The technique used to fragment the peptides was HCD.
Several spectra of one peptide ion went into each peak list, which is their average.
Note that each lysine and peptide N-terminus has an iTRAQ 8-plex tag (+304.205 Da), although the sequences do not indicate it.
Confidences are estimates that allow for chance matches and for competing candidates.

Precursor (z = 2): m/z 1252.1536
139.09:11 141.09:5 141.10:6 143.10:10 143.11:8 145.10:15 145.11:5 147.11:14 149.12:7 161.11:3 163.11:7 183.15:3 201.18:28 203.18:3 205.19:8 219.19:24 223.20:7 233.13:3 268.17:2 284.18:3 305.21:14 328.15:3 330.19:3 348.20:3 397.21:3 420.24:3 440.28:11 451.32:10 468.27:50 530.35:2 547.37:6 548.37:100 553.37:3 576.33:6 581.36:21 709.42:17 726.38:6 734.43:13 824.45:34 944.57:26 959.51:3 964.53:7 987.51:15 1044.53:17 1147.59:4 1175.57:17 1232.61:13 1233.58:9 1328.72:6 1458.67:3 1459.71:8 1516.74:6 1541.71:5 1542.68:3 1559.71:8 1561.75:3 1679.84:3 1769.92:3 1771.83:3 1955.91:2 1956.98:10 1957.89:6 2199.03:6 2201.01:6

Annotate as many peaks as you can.
451.32: y1 +K
548.37: y2 +P
734.43: y4 +GE
944.57: y6 +PL
1328.72: y10
1679.84: y13 +YGM
468.27: b1 +Y
581.36: b2 +L
709.42: b3 +Q
824.45: b4 +D
987.51: b5 +Y
1044.53: b6 +G
1175.57: b7 +M
1232.61: b8 +G
1458.67: b10 +PE
1559.71: b11 +T
1955.91: b15
530.35: y2-H2O
1541.71: b11-H2O
1542.68: b11-NH3
440.28: a1
553.37: a2
959.51: a5
1147.59: a7
268.17: internal PLG
328.15: internal PET
397.21: internal PLGE
305.21: cleaved tag

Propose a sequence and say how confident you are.
YLQDYGMGPETPLGEPK (very high, 99%)

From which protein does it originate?
Fumarate reductase flavoprotein subunit (frdA, P00363), residues 263 to 279.

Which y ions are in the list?
y1, y2, y4, y6, y10 and y13.

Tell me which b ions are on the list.
b1, b2, b3, b4, b5, b6, b7, b8, b10, b11 and b15.

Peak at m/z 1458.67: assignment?
m/z 1458.67 is identified as b10, representing the first 10 residues (YLQDYGMGPE), charge 1+.